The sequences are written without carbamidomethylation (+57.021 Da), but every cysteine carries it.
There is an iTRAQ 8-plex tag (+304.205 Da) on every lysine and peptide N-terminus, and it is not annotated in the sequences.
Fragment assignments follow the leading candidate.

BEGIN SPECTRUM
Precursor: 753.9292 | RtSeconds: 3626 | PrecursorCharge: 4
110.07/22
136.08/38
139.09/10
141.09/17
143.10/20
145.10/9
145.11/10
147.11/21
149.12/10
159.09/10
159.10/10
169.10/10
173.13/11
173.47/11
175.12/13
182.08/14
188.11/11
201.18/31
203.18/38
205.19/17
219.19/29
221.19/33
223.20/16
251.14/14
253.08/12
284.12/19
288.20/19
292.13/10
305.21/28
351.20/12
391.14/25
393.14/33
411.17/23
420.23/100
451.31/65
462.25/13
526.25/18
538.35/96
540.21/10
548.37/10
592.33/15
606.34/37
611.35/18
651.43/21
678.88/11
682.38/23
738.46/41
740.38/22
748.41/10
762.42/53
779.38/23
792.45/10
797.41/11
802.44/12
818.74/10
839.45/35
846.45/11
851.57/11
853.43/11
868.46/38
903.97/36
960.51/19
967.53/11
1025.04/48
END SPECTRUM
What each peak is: 284.12 int PGE, 420.23 b1, 451.31 y1, 526.25 int PGELE, 538.35 y2, 606.34 b5²⁺, 651.43 y3, 738.46 y4, 762.42 b8²⁺, 779.38 b4, 792.45 int PFDK, 839.45 b10²⁺, 903.97 b11²⁺, 960.51 b12²⁺, 1025.04 b13²⁺
Suggested sequence: DPFDKPSQPGELEILSISK
Confidence: very strong
Next best: none
Elemental formula: C115[13C]21H222N31[15N]3O41
Error: -2.3 ppm
Share of listed intensity explained: 43%

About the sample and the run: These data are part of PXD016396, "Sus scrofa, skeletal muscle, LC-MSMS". Sample origin: Sus scrofa domesticus. Sample conditions: run type: fraction series; strain: Duroc x Landrace x Large White crossbred; material: longissimus dorsi skeletal muscle; multiplexed diets: control (1.31% lysine), lysine deficiency (0.83% lysine), lysine rescue, pooled reference; fraction: 14. The peptides result from digestion with trypsin. Fragmentation was carried out by HCD, with Orbitrap Fusion as the instrument.